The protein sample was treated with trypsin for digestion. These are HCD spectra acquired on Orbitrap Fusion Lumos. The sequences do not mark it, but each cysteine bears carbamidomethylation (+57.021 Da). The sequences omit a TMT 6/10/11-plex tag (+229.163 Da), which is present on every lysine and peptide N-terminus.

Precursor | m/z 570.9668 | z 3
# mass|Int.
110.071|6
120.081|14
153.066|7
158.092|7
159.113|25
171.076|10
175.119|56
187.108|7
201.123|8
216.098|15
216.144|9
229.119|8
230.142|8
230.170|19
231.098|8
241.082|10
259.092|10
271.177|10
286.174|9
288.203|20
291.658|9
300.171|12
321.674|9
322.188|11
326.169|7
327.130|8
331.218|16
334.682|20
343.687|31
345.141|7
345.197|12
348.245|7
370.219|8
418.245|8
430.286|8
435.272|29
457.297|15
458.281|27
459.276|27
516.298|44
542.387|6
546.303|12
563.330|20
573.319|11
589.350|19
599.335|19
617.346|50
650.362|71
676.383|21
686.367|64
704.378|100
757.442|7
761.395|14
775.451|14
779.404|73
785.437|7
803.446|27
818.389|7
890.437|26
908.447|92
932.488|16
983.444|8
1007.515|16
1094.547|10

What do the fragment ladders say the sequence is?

Precursor m/z 570.9668, charge 3+, neutral mass 1709.879 Da.

y ladder, starting at 19.018 for water plus a proton, read from the C-terminus:
y1 175.119: +156.101 = R
y2 288.203: +113.084 = L/I
y3 435.272: +147.069 = F
y4 563.330: +128.058 = Q
y5 650.362: +87.032 = S
y6 779.404: +129.042 = E
y7 908.447: +129.043 = E
y8 1007.515: +99.068 = V
y9 1094.547: +87.032 = S
The last y ion falls 616.34 short of MH+, which corresponds to a gap, not read here

b ladder, starting at 1.007 for a proton, read from the N-terminus:
b1 331.218: +330.211 = T with the terminal +229.16
b2 459.276: +128.058 = Q
b3 516.298: +57.022 = G
b4 617.346: +101.048 = T
b5 704.378: +87.032 = S
b6 803.446: +99.068 = V
b7 932.488: +129.042 = E

The spectrum is assigned to TQGTSVEESQFLR, calculated mass 1709.879 Da. The mass differences alone cannot distinguish L from I.

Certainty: firm
Peaks accounted for: 120.081 Imm-F; 158.092 y1-NH3+; 159.113 internal-SV-CO; 175.119 y1+; 187.108 internal-SV; 201.123 internal-VE-CO; 216.098 internal-SQ; 229.119 internal-VE; 230.170 tag ion; 231.098 internal-EE-CO; 241.082 internal-EE-H2O; 259.092 internal-EE; 271.177 y2-NH3+; 288.203 y2+; 327.130 internal-ESQ-H2O; 331.218 b1+; 345.141 internal-ESQ; 418.245 y3-NH3+; 435.272 y3+; 459.276 b2+; 516.298 b3+; 546.303 y4-NH3+; 563.330 y4+; 589.350 a4+; 599.335 b4-H2O+; 617.346 b4+; 650.362 y5+; 676.383 a5+; 686.367 b5-H2O+; 704.378 b5+; 761.395 y6-H2O+; 775.451 a6+; 779.404 y6+; 785.437 b6-H2O+; 803.446 b6+; 890.437 y7-H2O+; 908.447 y7+; 932.488 b7+; 1007.515 y8+; 1094.547 y9+